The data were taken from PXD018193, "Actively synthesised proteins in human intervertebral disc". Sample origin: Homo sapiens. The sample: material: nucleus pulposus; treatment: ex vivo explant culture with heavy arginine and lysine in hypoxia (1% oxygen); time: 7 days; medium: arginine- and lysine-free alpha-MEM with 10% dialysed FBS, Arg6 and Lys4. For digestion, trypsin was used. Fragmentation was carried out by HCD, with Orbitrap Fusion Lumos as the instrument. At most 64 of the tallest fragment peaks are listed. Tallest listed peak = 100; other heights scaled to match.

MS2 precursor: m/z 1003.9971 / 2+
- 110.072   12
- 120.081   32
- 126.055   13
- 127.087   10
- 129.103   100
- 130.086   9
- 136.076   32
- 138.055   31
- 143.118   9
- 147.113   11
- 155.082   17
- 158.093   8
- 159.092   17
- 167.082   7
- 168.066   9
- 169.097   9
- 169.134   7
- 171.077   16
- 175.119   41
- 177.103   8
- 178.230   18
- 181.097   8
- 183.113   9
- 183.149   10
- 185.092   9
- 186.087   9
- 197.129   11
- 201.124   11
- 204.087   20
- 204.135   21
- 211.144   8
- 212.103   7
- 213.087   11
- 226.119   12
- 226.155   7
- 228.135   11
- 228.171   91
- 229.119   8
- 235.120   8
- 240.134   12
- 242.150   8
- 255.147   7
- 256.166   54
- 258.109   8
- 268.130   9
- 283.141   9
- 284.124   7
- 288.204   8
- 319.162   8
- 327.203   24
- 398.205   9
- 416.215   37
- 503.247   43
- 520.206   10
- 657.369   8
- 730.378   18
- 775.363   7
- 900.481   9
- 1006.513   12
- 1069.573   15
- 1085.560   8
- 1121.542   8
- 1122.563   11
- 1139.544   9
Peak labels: 120.081 -> immonium F; 129.103 -> a1; 130.086 -> y1-NH3; 147.113 -> y1; 158.093 -> int AN-CO; 167.082 -> int SP-H2O; 183.113 -> int IS-H2O; 185.092 -> int SP; 186.087 -> int AN; 201.124 -> int IS; 204.135 -> y2; 213.087 -> int PD; 228.135 -> int IN; 228.171 -> a2; 256.166 -> b2; 258.109 -> int AEG; 319.162 -> y3; 327.203 -> b3; 398.205 -> y4-H2O; 416.215 -> y4; 503.247 -> y5; 730.378 -> y7; 775.363 -> b7; 900.481 -> y9; 1085.560 -> y11
Matches:
#1 [Carbamidomethyl]-VVAEGFDFANGINISPDGK: medium
Measured neutral mass: 2005.980 Da